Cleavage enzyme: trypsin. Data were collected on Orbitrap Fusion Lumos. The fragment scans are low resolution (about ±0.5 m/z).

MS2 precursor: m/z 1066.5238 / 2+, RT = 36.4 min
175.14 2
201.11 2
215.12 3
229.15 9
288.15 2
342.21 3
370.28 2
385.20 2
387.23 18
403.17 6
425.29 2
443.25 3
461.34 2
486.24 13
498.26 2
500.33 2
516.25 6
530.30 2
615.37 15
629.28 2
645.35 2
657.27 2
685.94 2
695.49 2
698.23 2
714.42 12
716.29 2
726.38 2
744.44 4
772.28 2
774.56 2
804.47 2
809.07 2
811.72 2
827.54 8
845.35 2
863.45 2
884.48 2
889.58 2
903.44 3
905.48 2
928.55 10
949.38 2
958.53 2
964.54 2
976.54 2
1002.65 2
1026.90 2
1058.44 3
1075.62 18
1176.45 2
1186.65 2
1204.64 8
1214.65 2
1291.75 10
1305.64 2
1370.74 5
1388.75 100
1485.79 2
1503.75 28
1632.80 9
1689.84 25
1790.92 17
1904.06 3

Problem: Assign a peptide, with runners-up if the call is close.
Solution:
- VEITGEDPSEFTLVEVPDR, probability 99%

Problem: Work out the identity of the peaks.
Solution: y1 at 175.14, y3 at 387.23, y4 at 486.24, y5 at 615.37, y6 at 714.42, y7 at 827.54, y8 at 928.55, y9 at 1075.62, y11 at 1291.75, y12 at 1388.75, y13 at 1503.75, y14 at 1632.80, y15 at 1689.84, y15 2+ at 845.35, y16 at 1790.92, y17 at 1904.06, b2 at 229.15, b3 at 342.21, b4 at 443.25, b5 at 500.33, b7 at 744.44, b12 at 1305.64, y12-H2O at 1370.74, y13-H2O at 1485.79, b4-H2O at 425.29, b7-H2O at 726.38, a2 at 201.11, a7 at 716.29